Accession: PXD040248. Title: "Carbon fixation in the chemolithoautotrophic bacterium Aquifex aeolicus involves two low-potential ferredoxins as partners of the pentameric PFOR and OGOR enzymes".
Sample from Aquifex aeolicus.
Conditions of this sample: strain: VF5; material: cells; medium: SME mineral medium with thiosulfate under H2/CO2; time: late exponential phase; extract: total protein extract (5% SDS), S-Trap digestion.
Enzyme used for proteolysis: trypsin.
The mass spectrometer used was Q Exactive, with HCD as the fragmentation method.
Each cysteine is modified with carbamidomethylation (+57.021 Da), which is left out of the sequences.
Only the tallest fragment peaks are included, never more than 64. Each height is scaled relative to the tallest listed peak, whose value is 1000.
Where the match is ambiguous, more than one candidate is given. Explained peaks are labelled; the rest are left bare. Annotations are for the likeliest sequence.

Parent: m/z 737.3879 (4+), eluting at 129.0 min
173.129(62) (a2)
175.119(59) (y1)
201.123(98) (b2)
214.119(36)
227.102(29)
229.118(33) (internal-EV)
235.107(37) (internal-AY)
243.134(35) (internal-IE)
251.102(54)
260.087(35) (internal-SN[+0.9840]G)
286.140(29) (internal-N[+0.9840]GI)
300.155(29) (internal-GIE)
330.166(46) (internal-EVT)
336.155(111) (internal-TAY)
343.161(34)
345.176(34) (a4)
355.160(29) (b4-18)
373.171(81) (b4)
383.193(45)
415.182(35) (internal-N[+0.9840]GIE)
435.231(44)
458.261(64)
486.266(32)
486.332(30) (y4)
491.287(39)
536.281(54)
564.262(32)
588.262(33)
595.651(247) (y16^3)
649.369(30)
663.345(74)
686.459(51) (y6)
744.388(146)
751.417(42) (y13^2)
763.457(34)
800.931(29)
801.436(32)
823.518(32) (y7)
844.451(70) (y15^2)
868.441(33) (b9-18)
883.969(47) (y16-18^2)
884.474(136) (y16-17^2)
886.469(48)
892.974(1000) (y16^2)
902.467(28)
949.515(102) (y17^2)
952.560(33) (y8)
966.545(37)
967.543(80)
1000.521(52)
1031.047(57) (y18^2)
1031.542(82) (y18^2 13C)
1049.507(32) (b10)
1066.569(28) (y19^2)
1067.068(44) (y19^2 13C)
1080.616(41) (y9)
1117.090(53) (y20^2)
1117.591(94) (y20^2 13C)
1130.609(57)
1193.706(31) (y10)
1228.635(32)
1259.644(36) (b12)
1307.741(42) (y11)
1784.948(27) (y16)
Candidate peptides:
1. LSN[+0.9840]GIEVTAYIPGEGHNLQEHSIVLVR (0.95)
Elemental formula: C130H208N36O42
Mass error: -0.7 ppm
Backbone bonds with an ion: 17 of 26
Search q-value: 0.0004
Precursor neutral mass: 2945.522 Da